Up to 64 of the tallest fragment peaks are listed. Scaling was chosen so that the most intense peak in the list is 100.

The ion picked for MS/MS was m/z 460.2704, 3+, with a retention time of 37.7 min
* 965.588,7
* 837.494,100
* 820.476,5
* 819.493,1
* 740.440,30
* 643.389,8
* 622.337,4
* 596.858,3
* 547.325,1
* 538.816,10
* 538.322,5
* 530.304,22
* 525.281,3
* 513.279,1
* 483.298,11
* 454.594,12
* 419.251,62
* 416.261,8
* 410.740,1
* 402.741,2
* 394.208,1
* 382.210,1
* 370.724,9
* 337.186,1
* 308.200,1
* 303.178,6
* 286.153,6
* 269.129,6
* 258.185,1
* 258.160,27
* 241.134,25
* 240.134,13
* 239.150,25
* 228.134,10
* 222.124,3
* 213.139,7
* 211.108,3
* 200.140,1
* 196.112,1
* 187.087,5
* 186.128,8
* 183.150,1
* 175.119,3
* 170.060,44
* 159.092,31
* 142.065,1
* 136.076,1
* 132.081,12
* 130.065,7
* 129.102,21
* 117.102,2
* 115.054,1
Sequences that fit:
- WVQKPPLNIQR (0.99)
Modifications: none; Chemical formula: C64H103N19O15; Theoretical neutral mass: 1377.7881 Da; Mass error: +0.9 ppm; Bond coverage: 10 of 10; From protein: Tastin (TROAP, Q12815); Residues: 50-60; Taxon: Homo sapiens; Measured neutral mass: 1377.789 Da; Order not shown by the fragments: none
Peak identities: 159.092 [W immonium], 175.119 [y1], 200.140 [int VQ-28], 228.134 [int VQ], 258.160 [a2], 286.153 [b2], 303.178 [y2], 370.724 [y6^2+], 410.740 [y7-17^2+], 416.261 [y3], 419.251 [y7^2+], 454.594 [precursor-17^3+], 483.298 [y8^2+], 513.279 [y4-17], 525.281 [b4-17], 530.304 [y4], 538.816 [b9^2+], 547.325 [y9^2+], 596.858 [y10^2+], 622.337 [b5-17], 643.389 [y5], 740.440 [y6], 837.494 [y7], 965.588 [y8]

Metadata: Sample from Homo sapiens. Digestion protease: trypsin. Peptides were fragmented with HCD.